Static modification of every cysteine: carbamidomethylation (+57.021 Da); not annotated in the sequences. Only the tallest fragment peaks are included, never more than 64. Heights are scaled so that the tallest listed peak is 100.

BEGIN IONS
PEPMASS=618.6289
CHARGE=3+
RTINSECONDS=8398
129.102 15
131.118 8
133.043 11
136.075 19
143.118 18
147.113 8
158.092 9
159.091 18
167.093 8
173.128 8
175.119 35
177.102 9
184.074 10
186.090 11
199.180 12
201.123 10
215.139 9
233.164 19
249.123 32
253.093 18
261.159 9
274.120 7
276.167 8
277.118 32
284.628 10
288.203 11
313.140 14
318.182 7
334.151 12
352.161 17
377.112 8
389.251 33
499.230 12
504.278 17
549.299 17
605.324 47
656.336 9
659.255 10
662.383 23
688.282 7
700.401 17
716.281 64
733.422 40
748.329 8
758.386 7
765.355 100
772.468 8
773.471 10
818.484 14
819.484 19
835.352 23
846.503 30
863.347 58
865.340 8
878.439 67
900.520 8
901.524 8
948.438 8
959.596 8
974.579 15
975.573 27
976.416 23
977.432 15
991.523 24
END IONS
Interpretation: HDVFCGFLLCTN[Deamidated]LTR
Reliability: confident
Mods: deamidation on N12
Share of listed intensity explained: 53%
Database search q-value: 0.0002
Taxon: Mus musculus
Neutral mass: 1852.865 Da
Order not fixed by the main ion series: H1-D2
Peak labels: y1 175.119, y2 276.167, y3 389.251, y4 504.278, y5 605.324, y6 765.355, y7 878.439, y8 991.523, b2 253.093, b3 352.161, b4 499.230, b5 659.255, b6 716.281, b7 863.347, y1-17 158.092, y6-17 748.329, b3-18 334.151, a6 688.282, a7 835.352, int. LT 215.139, int. FL-28 233.164, int. FL 261.159, int. LC 274.120, int. GFL 318.182, int. CTN[Deamidated] 377.112, imm. C(cam) 133.043

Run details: Biological source: Mus musculus. Experimental condition: genotype: wild type. Digestion of the proteins employed trypsin. Instrument: Q Exactive Plus, HCD.